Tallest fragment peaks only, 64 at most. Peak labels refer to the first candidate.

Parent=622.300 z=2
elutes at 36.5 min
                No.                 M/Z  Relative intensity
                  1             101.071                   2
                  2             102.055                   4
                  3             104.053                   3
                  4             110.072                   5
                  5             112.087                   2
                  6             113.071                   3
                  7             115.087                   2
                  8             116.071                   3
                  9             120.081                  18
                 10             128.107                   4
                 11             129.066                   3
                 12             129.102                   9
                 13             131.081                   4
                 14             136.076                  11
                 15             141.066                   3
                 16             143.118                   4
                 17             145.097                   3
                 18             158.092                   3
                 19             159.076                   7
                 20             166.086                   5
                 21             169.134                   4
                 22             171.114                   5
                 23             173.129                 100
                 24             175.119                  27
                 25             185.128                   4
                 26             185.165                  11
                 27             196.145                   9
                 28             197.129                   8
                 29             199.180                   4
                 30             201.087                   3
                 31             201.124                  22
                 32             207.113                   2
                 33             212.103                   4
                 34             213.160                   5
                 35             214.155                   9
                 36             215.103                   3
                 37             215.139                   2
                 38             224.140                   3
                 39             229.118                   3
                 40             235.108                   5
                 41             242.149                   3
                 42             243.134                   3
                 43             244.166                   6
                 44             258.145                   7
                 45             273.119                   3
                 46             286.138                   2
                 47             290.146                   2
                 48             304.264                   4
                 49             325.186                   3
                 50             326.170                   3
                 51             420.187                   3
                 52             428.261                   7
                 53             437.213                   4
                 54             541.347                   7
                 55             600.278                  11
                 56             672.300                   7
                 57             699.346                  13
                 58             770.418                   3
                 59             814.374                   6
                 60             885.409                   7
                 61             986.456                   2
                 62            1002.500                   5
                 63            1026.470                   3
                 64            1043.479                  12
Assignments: y1 (175.119), y2 (290.146), y3 (437.213), y4 (600.278), y5 (699.346), y6 (814.374), y7 (885.409), y8 (986.456), y9 (1043.479), b2 (201.124), b3 (258.145), y1-17 (158.092), y2-17 (273.119), y3-17 (420.187), a2 (173.129), int. GT-28 (131.081), int. GT-18 (141.066), int. LG-28 (143.118), int. GT (159.076), int. LG (171.114), int. DV (215.103), int. ADV (286.138), imm(R-17) (112.087), imm(F) (120.081), imm(Y) (136.076)
Match: SLGTADVYFDR 99%
PTMs: none
Elemental formula: C55H82N14O19
Theoretical neutral mass: 1242.5881 Da
Share of listed intensity explained: 62%
Bond coverage: 9 of 10
Observed mass: 1242.585 Da

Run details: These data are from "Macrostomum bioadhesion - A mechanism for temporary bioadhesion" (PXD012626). Sample: Macrostomum lignano. Conditions of this sample: strain: DV1. Cleaved with trypsin. Fragment spectra were generated by HCD and measured on Q Exactive.